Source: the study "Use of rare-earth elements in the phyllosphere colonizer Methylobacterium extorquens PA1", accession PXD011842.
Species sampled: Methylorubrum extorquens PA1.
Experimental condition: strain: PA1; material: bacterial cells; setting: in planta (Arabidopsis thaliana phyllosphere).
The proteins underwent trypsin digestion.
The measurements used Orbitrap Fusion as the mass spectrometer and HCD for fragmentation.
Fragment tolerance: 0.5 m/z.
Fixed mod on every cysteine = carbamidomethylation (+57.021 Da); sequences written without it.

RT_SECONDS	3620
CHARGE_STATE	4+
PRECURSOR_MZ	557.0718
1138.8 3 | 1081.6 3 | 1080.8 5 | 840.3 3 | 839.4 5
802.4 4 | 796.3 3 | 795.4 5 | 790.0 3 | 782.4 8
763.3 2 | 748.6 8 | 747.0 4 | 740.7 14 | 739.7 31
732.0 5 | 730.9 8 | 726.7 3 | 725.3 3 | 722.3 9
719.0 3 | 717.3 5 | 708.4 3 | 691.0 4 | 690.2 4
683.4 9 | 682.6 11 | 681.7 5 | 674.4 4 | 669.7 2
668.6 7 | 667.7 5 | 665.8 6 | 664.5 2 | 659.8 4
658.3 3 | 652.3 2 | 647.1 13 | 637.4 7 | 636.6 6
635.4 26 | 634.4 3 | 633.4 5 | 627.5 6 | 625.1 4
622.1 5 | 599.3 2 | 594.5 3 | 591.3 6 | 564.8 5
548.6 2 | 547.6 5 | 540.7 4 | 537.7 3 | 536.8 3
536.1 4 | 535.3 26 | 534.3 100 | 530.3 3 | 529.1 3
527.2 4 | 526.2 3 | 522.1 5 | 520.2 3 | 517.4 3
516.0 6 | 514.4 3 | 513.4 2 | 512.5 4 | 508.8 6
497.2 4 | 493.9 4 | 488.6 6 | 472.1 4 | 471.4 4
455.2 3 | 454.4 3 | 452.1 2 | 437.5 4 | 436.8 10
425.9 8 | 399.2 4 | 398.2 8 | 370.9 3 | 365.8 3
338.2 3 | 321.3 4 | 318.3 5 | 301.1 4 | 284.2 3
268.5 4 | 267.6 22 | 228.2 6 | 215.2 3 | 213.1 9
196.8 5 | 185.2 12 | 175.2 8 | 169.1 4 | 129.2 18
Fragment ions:
y1: 175.2
a2: 185.2
b2: 213.1
y4^2+: 267.6
y2: 338.2
b4: 454.4
y4: 534.3
y4 iso1: 535.3
y5: 635.4
y5 iso1: 636.6
b12^2+: 647.1
b13^2+: 682.6
b7-18: 722.3
b14^2+: 739.7
y6: 748.6
b8: 839.4
b8 iso1: 840.3
b10: 1080.8
b10 iso1: 1081.6
Peptide candidates:
1) IVKLNDGVKLPDANITPVYR, probability 99%
Chemical formula: C101H169N27O29
Theoretical neutral mass: 2224.2580 Da
Explained intensity: 45%
Cleavages seen: 11 of 19
Neutral mass: 2224.258 Da
Stretches of unproven order: I1-V2, K3-L4, N5-V8, K9-L10, P11-D12, P17-V18